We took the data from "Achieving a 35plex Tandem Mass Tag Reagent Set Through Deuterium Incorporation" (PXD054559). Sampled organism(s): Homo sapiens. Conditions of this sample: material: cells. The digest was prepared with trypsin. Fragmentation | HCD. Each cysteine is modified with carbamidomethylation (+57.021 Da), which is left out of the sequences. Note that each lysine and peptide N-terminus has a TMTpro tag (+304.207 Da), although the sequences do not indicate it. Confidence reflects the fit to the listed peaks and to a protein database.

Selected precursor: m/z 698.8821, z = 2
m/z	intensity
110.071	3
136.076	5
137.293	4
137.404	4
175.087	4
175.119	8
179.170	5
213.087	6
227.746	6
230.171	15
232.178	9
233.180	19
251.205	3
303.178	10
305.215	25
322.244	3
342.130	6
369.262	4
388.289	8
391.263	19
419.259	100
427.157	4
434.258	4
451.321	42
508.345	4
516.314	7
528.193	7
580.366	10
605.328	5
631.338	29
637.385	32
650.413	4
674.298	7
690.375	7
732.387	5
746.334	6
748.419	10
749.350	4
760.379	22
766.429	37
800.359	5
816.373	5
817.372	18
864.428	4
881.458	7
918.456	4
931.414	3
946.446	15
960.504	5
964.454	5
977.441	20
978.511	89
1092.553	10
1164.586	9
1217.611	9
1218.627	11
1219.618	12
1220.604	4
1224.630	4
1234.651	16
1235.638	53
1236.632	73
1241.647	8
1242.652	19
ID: NPDEGEK (60%); NPN(deam)EGEK (25%); something unlisted (15%)
Interpreted peaks for the leading candidate: int PD 213.087, whole tag 305.215, int PDE 342.130, a1 391.263, b1 419.259, y1 451.321, b2 516.314, int PDEGE 528.193, y2 580.366, b3 631.338, y3 637.385, precursor-NH3^2 690.375, a4 732.387, y4-H2O 748.419, b4 760.379, y4 766.429, y5-NH3 864.428, y5 881.458, a6 918.456, b6 946.446, y6-H2O 960.504, y6 978.511